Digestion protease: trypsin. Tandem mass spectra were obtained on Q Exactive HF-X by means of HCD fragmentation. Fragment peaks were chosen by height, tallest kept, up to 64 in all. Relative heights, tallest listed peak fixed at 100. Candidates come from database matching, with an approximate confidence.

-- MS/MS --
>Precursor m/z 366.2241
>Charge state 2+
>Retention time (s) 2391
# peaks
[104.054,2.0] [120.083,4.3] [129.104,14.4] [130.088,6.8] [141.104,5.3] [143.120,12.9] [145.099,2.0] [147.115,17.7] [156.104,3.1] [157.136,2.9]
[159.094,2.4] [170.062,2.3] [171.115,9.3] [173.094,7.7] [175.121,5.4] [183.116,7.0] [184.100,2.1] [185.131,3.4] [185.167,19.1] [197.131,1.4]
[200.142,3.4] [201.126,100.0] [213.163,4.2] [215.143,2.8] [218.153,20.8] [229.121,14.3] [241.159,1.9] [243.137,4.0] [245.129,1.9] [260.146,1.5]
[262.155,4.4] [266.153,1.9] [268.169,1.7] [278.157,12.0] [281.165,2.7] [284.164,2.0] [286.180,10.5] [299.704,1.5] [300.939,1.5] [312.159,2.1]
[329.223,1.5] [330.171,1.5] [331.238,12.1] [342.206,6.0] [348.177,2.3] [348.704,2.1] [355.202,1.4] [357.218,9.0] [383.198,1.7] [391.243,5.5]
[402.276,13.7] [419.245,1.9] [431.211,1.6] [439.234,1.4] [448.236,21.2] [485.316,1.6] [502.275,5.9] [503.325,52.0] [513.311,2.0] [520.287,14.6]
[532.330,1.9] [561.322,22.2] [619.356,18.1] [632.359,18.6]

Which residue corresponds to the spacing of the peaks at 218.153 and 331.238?
The distance between the peaks is 113.085, which fits the residue mass of leucine or isoleucine (L/I), 113.084.

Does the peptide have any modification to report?
The answer is no.

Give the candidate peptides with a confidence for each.
DLTALAK, 95%

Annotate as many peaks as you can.
147.115  y1 +K
218.153  y2 +A
331.238  y3 +L
402.276  y4 +A
503.325  y5 +T
229.121  b2 +DL
330.171  b3 +T
129.104  y1-18
130.088  y1-17
200.142  y2-18
485.316  y5-18
299.704  y6-18(2+)
312.159  b3-18
383.198  b4-18
201.126  a2
357.218  precursor-18(2+)
145.099  internal-TA-28
157.136  internal-AL-28
173.094  internal-TA
185.131  internal-AL
197.131  internal-LT-18
215.143  internal-LT
268.169  internal-LTA-18
286.180  internal-LTA

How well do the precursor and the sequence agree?
theoretical_mz=366.2185; error=+15.2 ppm.